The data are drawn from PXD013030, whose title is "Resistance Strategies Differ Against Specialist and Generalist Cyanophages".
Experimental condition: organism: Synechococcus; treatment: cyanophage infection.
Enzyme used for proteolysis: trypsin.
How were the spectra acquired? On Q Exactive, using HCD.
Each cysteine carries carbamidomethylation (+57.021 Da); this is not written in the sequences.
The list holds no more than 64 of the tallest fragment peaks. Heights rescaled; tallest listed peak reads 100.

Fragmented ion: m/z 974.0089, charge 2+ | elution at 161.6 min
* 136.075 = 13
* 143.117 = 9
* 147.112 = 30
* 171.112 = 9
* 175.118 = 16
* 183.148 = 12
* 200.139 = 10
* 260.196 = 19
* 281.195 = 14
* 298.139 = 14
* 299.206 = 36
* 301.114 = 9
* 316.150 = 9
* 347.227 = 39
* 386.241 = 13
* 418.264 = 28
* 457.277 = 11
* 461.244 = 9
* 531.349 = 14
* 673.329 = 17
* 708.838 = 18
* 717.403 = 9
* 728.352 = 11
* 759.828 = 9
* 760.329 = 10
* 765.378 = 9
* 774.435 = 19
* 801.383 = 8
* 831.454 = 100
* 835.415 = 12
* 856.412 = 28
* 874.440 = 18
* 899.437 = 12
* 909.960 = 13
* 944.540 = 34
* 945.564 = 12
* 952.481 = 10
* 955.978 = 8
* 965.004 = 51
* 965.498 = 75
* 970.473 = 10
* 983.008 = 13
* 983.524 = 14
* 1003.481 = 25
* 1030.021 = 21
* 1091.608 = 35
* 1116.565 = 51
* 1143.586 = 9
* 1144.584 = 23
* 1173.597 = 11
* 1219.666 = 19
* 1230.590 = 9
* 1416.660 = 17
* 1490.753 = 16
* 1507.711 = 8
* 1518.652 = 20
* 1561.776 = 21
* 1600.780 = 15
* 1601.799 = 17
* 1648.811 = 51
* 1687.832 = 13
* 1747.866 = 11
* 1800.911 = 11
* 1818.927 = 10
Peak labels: 147.11 -> y1 | 260.20 -> y2 | 347.23 -> y3 | 418.26 -> y4 | 531.35 -> y5 | 717.40 -> y7 | 774.44 -> y8 | 831.45 -> y9 | 944.54 -> y10 | 1091.61 -> y11 | 1219.67 -> y13 | 1490.75 -> y16 | 1561.78 -> y17 | 1648.81 -> y18 | 1747.87 -> y19 | 874.44 -> y19(2+) | 1818.93 -> y20 | 909.96 -> y20(2+) | 200.14 -> b2 | 299.21 -> b3 | 386.24 -> b4 | 457.28 -> b5 | 728.35 -> b8 | 856.41 -> b10 | 1003.48 -> b11 | 1116.57 -> b12 | 1173.60 -> b13 | 1230.59 -> b14 | 1416.66 -> b16 | 708.84 -> b16(2+) | 765.38 -> b17(2+) | 1600.78 -> b18 | 1687.83 -> b19 | 1800.91 -> b20 | 281.20 -> b3-H2O | 835.42 -> b19-H2O(2+) | 965.00 -> parent-H2O(2+) | 965.50 -> parent-NH3(2+) | 143.12 -> int(AV-CO) | 171.11 -> int(AV) | 301.11 -> int(GGGE)
Hits: {"KAVSAD[-18.0106]SSGAFIGGGELASLK": 0.50, "KAVSADSS[-18.0106]GAFIGGGELASLK": 0.20, "KAVSADS[-18.0106]SGAFIGGGELASLK": 0.20}
These differ only in where the modification sits.
Precursor neutral mass: 1946.003 Da